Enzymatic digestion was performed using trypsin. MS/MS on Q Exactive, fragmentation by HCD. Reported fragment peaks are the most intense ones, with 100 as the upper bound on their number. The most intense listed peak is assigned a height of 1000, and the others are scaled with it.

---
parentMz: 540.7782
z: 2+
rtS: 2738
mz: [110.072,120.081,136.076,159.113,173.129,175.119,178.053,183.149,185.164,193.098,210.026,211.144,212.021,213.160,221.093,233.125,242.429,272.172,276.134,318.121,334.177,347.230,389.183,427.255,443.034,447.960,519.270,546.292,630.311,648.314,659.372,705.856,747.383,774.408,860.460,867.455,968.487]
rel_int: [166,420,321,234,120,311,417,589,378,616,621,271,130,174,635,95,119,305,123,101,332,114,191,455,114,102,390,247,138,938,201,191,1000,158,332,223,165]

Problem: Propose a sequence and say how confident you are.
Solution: GYLVEALC(cam)R (firm)

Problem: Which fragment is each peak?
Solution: 136.076 (Imm-Y); 175.119 (y1); 185.164 (int LV-CO); 193.098 (a2); 213.160 (int LV); 221.093 (b2); 318.121 (y2-NH3); 334.177 (b3); 519.270 (y4); 648.314 (y5); 747.383 (y6); 860.460 (y7)

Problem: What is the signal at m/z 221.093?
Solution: The ion at m/z 221.093 is b2, corresponding to the first 2 residues (GY), charge 1+.

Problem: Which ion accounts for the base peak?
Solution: m/z 747.383: y6, the last 6 residues (VEALCR), charge 1+.

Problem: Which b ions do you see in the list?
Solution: b2 and b3.